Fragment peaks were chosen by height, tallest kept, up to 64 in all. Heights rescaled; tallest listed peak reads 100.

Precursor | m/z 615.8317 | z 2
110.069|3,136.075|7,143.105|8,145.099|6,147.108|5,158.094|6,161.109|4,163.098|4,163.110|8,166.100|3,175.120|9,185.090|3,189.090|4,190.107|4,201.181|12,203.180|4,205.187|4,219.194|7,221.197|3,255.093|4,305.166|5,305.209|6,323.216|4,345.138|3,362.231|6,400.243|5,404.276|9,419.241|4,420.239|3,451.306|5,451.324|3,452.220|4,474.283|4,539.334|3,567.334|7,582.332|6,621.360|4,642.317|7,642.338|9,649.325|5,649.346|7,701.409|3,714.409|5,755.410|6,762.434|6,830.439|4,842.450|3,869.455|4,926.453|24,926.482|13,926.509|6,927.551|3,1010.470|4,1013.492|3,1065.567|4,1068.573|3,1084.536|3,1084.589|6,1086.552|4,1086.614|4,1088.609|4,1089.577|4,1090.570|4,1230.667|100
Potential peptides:
* [+304.2054]-GSAEIFFR, 0.90
Mods: an iTRAQ 8-plex tag on the N-terminus
Formula: C50[13C]7H87N14[15N]O15
Precursor error: -18.1 ppm
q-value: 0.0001
Observed mass: 1229.649 Da
Order taken from the database: S2-E4
Labelled peaks:
158.094	y1-NH3
175.120	y1
305.166	y2-NH3
362.231	b1
582.332	y4
649.346	b4
762.434	b5
869.455	y7

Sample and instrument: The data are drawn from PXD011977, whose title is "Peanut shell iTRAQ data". The origin of the sample is Arachis hypogaea. Sample details: run type: fraction series; material: shell; extract: high-pH reversed-phase peptide fraction; itraq channels: mixed treatment conditions. Digestion: trypsin. Data acquired on TripleTOF 5600.